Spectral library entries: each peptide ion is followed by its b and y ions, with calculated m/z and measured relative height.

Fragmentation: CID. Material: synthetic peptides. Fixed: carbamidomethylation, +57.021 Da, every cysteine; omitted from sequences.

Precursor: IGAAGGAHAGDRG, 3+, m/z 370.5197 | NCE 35
peak 171.113 108 b2
peak 232.140 8 y2
peak 238.117 3 y5++
peak 242.150 46 b3
peak 306.646 24 y6++
peak 313.187 29 b4
peak 318.167 18 b8++
peak 342.165 10 y7++
peak 347.167 4 y3
peak 353.685 9 b9++
peak 370.675 2 y8++
peak 382.196 1 b10++
peak 399.186 223 y9++
peak 404.189 19 y4
peak 427.230 6 b6
peak 434.705 279 y10++
peak 439.709 4 b11++
peak 470.223 634 y11++
peak 475.226 25 y5
peak 498.734 999 y12++
peak 517.760 2 b12++
peak 612.285 9 y6
peak 683.322 1 y7
peak 740.343 1 y8
peak 797.365 1 y9

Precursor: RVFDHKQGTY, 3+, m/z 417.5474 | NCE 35
peak 182.081 508 y1
peak 202.126 4 b3++
peak 256.177 35 b2
peak 259.640 18 b4++
peak 283.129 66 y2
peak 298.656 10 y5++
peak 328.169 309 b5++
peak 340.150 59 y3
peak 367.185 627 y6++
peak 392.217 278 b6++
peak 424.698 11 y7++
peak 456.246 220 b7++
peak 468.209 72 y4
peak 484.757 256 b8++
peak 498.233 25 y8++
peak 518.272 976 b4
peak 535.281 999 b9++
peak 547.767 16 y9++
peak 596.304 399 y5
peak 655.331 169 b5
peak 733.363 18 y6
peak 783.426 35 b6
peak 848.390 4 y7
peak 911.485 2 b7
peak 995.458 2 y8

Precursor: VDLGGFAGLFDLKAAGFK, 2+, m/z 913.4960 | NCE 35
peak 294.181 18 y2
peak 328.187 7 b3
peak 351.203 89 y3
peak 385.208 24 b4
peak 422.240 94 y4
peak 442.230 19 b5
peak 493.277 195 y5
peak 555.321 11 y10++
peak 583.832 50 y11++
peak 589.298 69 b6
peak 619.351 81 y12++
peak 621.372 126 y6
peak 660.335 79 b7
peak 667.361 3 b13++
peak 692.885 61 y13++
peak 717.357 59 b8
peak 721.396 203 y14++
peak 734.456 357 y7
peak 738.398 6 b15++
peak 749.906 378 y15++
peak 830.441 97 b9
peak 840.443 12 b17++
peak 849.483 315 y8
peak 863.962 157 y17++
peak 977.509 40 b10
peak 996.551 674 y9
peak 1092.536 124 b11
peak 1109.635 239 y10
peak 1166.657 999 y11
peak 1205.620 50 b12
peak 1237.694 655 y12
peak 1333.715 34 b13
peak 1384.762 91 y13
peak 1404.752 70 b14
peak 1441.784 78 y14
peak 1475.789 98 b15
peak 1498.805 78 y15
peak 1532.811 24 b16
peak 1611.889 10 y16
peak 1679.879 25 b17
peak 1726.916 2 y17

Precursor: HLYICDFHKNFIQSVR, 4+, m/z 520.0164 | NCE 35
peak 175.119 24 y1
peak 207.610 3 b3++
peak 245.143 25 y4++
peak 251.150 174 b2
peak 264.152 1 b4++
peak 274.187 23 y2
peak 301.685 30 y5++
peak 331.194 13 y8+++
peak 344.168 44 b5++
peak 361.219 291 y3
peak 375.219 8 y6++
peak 376.881 81 y9+++
peak 401.681 9 b6++
peak 405.531 10 b9+++
peak 414.214 98 b3
peak 425.903 633 y10+++
peak 432.240 7 y7++
peak 443.545 22 b10+++
peak 464.246 34 y11+++
peak 475.215 60 b7++
peak 489.278 999 y4
peak 492.568 214 b11+++
peak 496.288 120 y8++
peak 517.589 3 y12+++
peak 527.298 98 b4
peak 530.263 64 b12+++
peak 543.745 21 b8++
peak 564.817 152 y9++
peak 572.949 90 b13+++
peak 602.362 83 y5
peak 607.792 48 b9++
peak 609.638 371 y14+++
peak 634.982 9 b15+++
peak 638.352 68 y10++
peak 647.333 349 y15+++
peak 664.814 99 b10++
peak 687.328 71 b5
peak 695.865 117 y11++
peak 738.348 238 b11++
peak 749.430 17 y6
peak 775.880 135 y12++
peak 794.890 172 b12++
peak 802.355 323 b6
peak 832.422 59 y13++
peak 858.919 2 b13++
peak 863.473 26 y7
peak 902.435 21 b14++
peak 913.954 4 y14++
peak 949.424 35 b7
peak 970.496 1 y15++
peak 991.568 1 y8
peak 1086.483 4 b8

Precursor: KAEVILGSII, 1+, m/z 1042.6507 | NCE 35
peak 329.182 4 b3
peak 332.218 1 y3
peak 389.239 1 y4
peak 428.250 16 b4
peak 502.324 5 y5
peak 541.334 99 b5
peak 615.408 11 y6
peak 654.419 178 b6
peak 711.440 105 b7
peak 714.476 7 y7
peak 798.472 263 b8
peak 843.519 3 y8
peak 911.556 999 b9
peak 914.556 5 y9

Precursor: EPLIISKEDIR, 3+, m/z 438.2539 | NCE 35
peak 175.119 3 y1
peak 202.119 2 y3++
peak 227.103 7 b2
peak 266.640 2 y4++
peak 288.203 30 y2
peak 330.687 16 y5++
peak 340.187 1 b3
peak 374.203 344 y6++
peak 391.245 3 b7++
peak 403.230 19 y3
peak 430.745 999 y7++
peak 453.271 1 b4
peak 487.287 112 y8++
peak 513.279 10 b9++
peak 532.273 29 y4
peak 543.830 71 y9++
peak 592.356 2 y10++
peak 660.367 1 y5

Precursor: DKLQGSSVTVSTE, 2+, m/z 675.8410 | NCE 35
peak 244.129 15 b2
peak 249.108 83 y2
peak 315.166 1 b6++
peak 336.140 260 y3
peak 357.213 28 b3
peak 358.682 4 b7++
peak 408.217 2 b8++
peak 435.209 49 y4
peak 458.740 5 b9++
peak 485.272 120 b4
peak 508.275 17 b10++
peak 536.256 212 y5
peak 551.791 21 b11++
peak 602.314 110 b12++
peak 618.328 23 y12++
peak 629.325 112 b6
peak 635.325 44 y6
peak 716.357 41 b7
peak 722.357 79 y7
peak 809.389 29 y8
peak 815.426 310 b8
peak 866.410 189 y9
peak 916.473 149 b9
peak 994.469 58 y10
peak 1015.542 999 b10
peak 1102.574 199 b11
peak 1107.553 52 y11
peak 1203.622 46 b12

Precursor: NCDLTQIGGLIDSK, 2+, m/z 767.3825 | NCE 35
peak 234.145 57 y2
peak 275.081 10 b2
peak 345.195 8 y7++
peak 349.172 201 y3
peak 390.108 135 b3
peak 401.737 14 y8++
peak 462.256 187 y4
peak 503.192 177 b4
peak 516.290 27 y10++
peak 572.832 25 y11++
peak 575.340 73 y5
peak 604.240 88 b5
peak 630.346 44 y12++
peak 632.361 193 y6
peak 689.383 999 y7
peak 710.361 109 y13++
peak 732.298 214 b6
peak 802.467 479 y8
peak 845.382 368 b7
peak 902.404 109 b8
peak 930.525 269 y9
peak 959.425 24 b9
peak 1031.573 639 y10
peak 1072.509 209 b10
peak 1144.657 145 y11
peak 1185.593 180 b11
peak 1259.684 41 y12
peak 1300.620 119 b12
peak 1387.652 56 b13

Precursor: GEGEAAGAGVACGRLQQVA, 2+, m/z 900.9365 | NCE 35
peak 317.182 14 y3
peak 373.135 12 b4
peak 444.173 17 b5
peak 445.241 26 y4
peak 515.210 35 b6
peak 551.295 5 y10++
peak 558.325 23 y5
peak 572.231 25 b7
peak 579.806 4 y11++
peak 615.325 15 y12++
peak 622.278 6 b14++
peak 643.268 83 b8
peak 678.820 15 b15++
peak 679.354 28 y14++
peak 700.290 31 b9
peak 714.426 76 y6
peak 714.872 76 y15++
peak 742.849 49 b16++
peak 771.447 197 y7
peak 779.394 10 y16++
peak 799.358 193 b10
peak 806.878 483 b17++
peak 807.904 89 y17++
peak 856.413 999 b18++
peak 870.395 99 b11
peak 872.426 15 y18++
peak 931.478 215 y8
peak 1002.515 445 y9
peak 1030.426 64 b12
peak 1087.447 13 b13
peak 1101.583 69 y10
peak 1158.605 316 y11
peak 1229.642 73 y12
peak 1243.548 94 b14
peak 1286.663 255 y13
peak 1356.632 109 b15
peak 1357.700 144 y14
peak 1428.738 25 y15
peak 1484.691 138 b16
peak 1612.750 2 b17
peak 1614.802 2 y17
peak 1743.844 1 y18

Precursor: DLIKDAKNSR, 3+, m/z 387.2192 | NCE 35
peak 131.579 1 y2++
peak 175.119 11 y1
peak 188.601 3 y3++
peak 229.118 36 b2
peak 235.652 2 b4++
peak 252.648 17 y4++
peak 262.151 25 y2
peak 288.167 999 y5++
peak 293.166 1 b5++
peak 328.684 2 b6++
peak 342.202 17 b3
peak 345.680 9 y6++
peak 376.194 159 y3
peak 392.732 1 b7++
peak 409.728 74 y7++
peak 449.753 11 b8++
peak 466.270 197 y8++
peak 470.297 23 b4
peak 493.269 6 b9++
peak 504.289 6 y4
peak 522.812 11 y9++
peak 575.326 5 y5
peak 585.324 350 b5
peak 656.361 4 b6
peak 690.353 14 y6
peak 784.456 3 b7
peak 818.448 1 y7

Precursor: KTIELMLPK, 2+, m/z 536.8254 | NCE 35
peak 230.150 49 b2
peak 244.166 392 y2
peak 293.184 2 b5++
peak 301.191 2 y5++
peak 343.234 23 b3
peak 357.250 117 y3
peak 415.246 8 b7++
peak 422.254 19 y7++
peak 463.773 12 b8++
peak 472.277 64 b4
peak 488.290 118 y4
peak 585.361 55 b5
peak 601.374 172 y5
peak 716.401 102 b6
peak 730.417 250 y6
peak 829.485 539 b7
peak 843.501 521 y7
peak 926.538 205 b8
peak 944.549 999 y8